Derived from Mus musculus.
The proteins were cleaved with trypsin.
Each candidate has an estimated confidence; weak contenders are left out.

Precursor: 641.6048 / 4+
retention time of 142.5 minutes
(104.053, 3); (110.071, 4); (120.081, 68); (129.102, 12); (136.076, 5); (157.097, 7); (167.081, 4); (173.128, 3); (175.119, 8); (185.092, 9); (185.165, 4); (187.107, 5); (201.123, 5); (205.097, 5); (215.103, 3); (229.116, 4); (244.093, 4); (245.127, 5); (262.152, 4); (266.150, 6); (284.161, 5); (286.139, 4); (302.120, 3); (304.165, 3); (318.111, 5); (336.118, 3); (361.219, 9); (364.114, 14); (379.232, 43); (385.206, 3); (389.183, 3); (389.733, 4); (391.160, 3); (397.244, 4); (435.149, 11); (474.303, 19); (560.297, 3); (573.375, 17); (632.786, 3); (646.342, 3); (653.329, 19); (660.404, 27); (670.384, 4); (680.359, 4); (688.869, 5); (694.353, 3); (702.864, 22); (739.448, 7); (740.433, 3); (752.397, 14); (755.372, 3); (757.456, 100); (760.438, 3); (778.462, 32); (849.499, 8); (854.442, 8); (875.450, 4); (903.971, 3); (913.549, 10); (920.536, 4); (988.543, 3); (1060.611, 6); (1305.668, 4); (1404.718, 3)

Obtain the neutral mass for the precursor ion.
2562.390 Da = 4 × (m/z − 1.00728).

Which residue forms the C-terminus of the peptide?
Arginine (R).

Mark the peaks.
175.119 [y1] | 262.152 [y2] | 361.219 [y3] | 474.303 [y4] | 573.375 [y5] | 660.404 [y6] | 757.456 [y7] | 379.232 [y7^2+] | 913.549 [y9] | 1060.611 [y10] | 129.102 [b2^2+] | 760.438 [b6] | 988.543 [b8] | 560.297 [b9^2+] | 653.329 [b11^2+] | 1404.718 [b12] | 702.864 [b12^2+] | 752.397 [b13^2+] | 854.442 [b15^2+] | 903.971 [b16^2+] | 245.127 [y2-17] | 739.448 [y7-18] | 740.433 [y7-17] | 694.353 [b12-17^2+] | 157.097 [internal-GV] | 167.081 [internal-PS-18] | 185.092 [internal-PS] | 187.107 [internal-SV] | 201.123 [internal-DL-28] | 205.097 [internal-FG] | 215.103 [internal-DV] | 229.116 [internal-DL] | 244.093 [internal-QD] | 266.150 [internal-VPS-18] | 284.161 [internal-VPS] | 286.139 [internal-ADV] | 304.165 [internal-VFG] | 318.111 [internal-MAD] | 385.206 [internal-ADVV] | 391.160 [internal-FQD] | 397.244 [internal-PSVI] | 104.053 [Imm-M] | 120.081 [Imm-F]

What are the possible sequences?
1. KKDLFQDLMADVVFGVPSVIVSR, 0.99